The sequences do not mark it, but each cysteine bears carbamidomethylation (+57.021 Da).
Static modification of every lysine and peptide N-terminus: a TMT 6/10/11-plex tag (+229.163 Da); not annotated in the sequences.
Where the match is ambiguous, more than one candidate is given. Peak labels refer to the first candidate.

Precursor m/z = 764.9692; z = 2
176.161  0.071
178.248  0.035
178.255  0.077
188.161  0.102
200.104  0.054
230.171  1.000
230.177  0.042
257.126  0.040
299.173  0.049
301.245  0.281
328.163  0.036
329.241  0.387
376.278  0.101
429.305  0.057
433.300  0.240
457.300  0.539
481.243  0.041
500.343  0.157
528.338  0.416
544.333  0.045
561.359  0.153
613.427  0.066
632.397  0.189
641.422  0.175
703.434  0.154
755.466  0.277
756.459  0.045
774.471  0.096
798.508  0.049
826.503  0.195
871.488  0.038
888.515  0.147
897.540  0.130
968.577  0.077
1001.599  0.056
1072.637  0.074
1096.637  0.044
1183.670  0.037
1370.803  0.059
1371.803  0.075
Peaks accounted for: 376.278 [y1 +K], 433.300 [y2 +G], 561.359 [y3 +Q], 632.397 [y4 +A], 703.434 [y5 +A], 774.471 [y6 +A], 888.515 [y7 +N], 1001.599 [y8 +I], 1072.637 [y9 +A], 329.241 [b1 +V], 457.300 [b2 +Q], 528.338 [b3 +A], 641.422 [b4 +I], 755.466 [b5 +N], 826.503 [b6 +A], 897.540 [b7 +A], 968.577 [b8 +A], 1096.637 [b9 +Q], 544.333 [y3-NH3], 871.488 [y7-NH3], 1183.670 [y10-NH3], 301.245 [a1], 429.305 [a2], 500.343 [a3], 613.427 [a4], 798.508 [a6], 756.459 [precursor-NH3 2+], 200.104 [int QA], 257.126 [int NAA], 299.173 [int AIN], 328.163 [int NAAA], 230.171 [whole tag]
Plausible peptides:
* VQAINAAAQGK (very high)
Chemical formula: C61[13C]8H119N17[15N]2O19; Theoretical neutral mass: 1527.9139 Da; Error: +6.5 ppm; Intensity explained: 92%; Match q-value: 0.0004; Organism: Desulfitobacterium hafniense; Neutral mass: 1527.924 Da

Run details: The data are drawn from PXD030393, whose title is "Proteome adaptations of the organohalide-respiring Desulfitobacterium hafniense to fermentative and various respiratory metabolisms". organism=Desulfitobacterium hafniense DCB-2. Conditions of this sample: strain: DCB-2; material: cells; extract: OFF-Gel peptide fraction; fraction: 12. Protein digestion was performed with trypsin. The measurements used Orbitrap Fusion Lumos as the mass spectrometer and HCD for fragmentation.